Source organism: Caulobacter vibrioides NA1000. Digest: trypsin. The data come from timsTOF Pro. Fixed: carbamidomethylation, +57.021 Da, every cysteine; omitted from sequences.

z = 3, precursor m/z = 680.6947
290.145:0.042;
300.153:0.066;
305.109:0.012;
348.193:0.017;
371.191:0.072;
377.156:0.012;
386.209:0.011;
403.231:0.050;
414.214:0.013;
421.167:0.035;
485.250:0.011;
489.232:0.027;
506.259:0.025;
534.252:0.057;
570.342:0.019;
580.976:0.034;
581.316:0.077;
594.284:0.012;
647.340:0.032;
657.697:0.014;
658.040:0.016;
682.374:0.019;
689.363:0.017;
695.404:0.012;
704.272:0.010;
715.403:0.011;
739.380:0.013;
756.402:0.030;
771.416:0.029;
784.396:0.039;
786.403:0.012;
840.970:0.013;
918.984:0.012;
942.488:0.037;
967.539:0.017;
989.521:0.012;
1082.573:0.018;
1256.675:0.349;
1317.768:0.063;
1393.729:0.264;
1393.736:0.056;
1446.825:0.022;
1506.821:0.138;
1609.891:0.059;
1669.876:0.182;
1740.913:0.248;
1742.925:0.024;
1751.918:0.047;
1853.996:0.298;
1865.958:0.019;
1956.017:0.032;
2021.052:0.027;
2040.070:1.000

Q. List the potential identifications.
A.
1) GEIAYLHPQFIPIRDDR | 99%

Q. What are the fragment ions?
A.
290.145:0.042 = y2;
300.153:0.066 = b3;
305.109:0.012 = ?;
348.193:0.017 = internal IAY;
371.191:0.072 = b4;
377.156:0.012 = ?;
386.209:0.011 = y6++;
403.231:0.050 = ?;
414.214:0.013 = internal YLH;
421.167:0.035 = ?;
485.250:0.011 = internal AYLH;
489.232:0.027 = ?;
506.259:0.025 = a5;
534.252:0.057 = b5;
570.342:0.019 = ?;
580.976:0.034 = y14+++;
581.316:0.077 = ?;
594.284:0.012 = ?;
647.340:0.032 = b6;
657.697:0.014 = ?;
658.040:0.016 = ?;
682.374:0.019 = ?;
689.363:0.017 = ?;
695.404:0.012 = ?;
704.272:0.010 = ?;
715.403:0.011 = ?;
739.380:0.013 = ?;
756.402:0.030 = a7;
771.416:0.029 = y6;
784.396:0.039 = b7;
786.403:0.012 = ?;
840.970:0.013 = ?;
918.984:0.012 = y15-NH3++;
942.488:0.037 = ?;
967.539:0.017 = ?;
989.521:0.012 = ?;
1082.573:0.018 = ?;
1256.675:0.349 = y10;
1317.768:0.063 = ?;
1393.729:0.264 = ?;
1393.736:0.056 = y11;
1446.825:0.022 = ?;
1506.821:0.138 = y12;
1609.891:0.059 = ?;
1669.876:0.182 = y13;
1740.913:0.248 = y14;
1742.925:0.024 = ?;
1751.918:0.047 = ?;
1853.996:0.298 = y15;
1865.958:0.019 = b16;
1956.017:0.032 = ?;
2021.052:0.027 = ?;
2040.070:1.000 = p